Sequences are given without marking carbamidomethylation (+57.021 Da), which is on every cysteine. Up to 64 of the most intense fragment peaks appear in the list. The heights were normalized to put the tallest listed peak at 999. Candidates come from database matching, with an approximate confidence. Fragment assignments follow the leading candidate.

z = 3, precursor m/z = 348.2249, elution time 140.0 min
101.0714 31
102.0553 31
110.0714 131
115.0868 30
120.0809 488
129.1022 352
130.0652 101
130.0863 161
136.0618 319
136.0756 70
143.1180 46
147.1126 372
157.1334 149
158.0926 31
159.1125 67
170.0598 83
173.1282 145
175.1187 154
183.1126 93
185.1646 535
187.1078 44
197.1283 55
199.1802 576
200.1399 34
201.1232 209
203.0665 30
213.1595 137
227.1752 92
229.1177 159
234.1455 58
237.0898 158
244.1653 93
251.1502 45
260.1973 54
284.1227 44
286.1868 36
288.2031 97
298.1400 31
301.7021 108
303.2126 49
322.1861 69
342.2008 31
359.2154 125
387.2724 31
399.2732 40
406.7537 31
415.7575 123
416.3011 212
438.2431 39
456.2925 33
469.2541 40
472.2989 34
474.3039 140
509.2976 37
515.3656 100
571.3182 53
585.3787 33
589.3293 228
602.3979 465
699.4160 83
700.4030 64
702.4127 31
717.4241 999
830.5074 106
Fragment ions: 147.1126: y1 +K, 303.2126: y2 +R, 416.3011: y3 +L, 515.3656: y4 +V, 602.3979: y5 +S, 301.7021: y5²⁺, 717.4241: y6 +D, 359.2154: y6²⁺, 830.5074: y7 +I, 415.7575: y7²⁺, 472.2989: y8²⁺ +L, 213.1595: b2 +VL, 129.1022: y1-H2O, 130.0863: y1-NH3, 286.1868: y2-NH3, 399.2732: y3-NH3, 200.1399: y3-NH3²⁺, 699.4160: y6-H2O, 700.4030: y6-NH3, 406.7537: y7-H2O²⁺, 185.1646: a2, 159.1125: int. SV-CO, 187.1078: int. SV, 199.1802: int. LI-CO, 201.1232: int. ID-CO, 203.0665: int. DS, 227.1752: int. LI, 229.1177: int. ID, 342.2008: int. LID, 456.2925: int. SVLR
Match: VLIDSVLRK (0.99)
PTMs: none
Elemental formula: C47H87N13O13
Monoisotopic mass: 1041.6546 Da
Error: -1.7 ppm
Matched intensity: 63%
Backbone bonds with an ion: 8 of 8
From protein: ATP-dependent RNA helicase DHX29 (DHX29, Q7Z478)
Location: 1334-1342
Measured neutral mass: 1041.653 Da

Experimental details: Organism(s): Homo sapiens. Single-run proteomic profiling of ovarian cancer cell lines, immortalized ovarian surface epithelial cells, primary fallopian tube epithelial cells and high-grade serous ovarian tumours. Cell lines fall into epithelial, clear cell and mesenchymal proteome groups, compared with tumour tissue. The sample: material: cell line; strain: TYKNUCP. Protease for the digest: trypsin. The fragments were produced by HCD.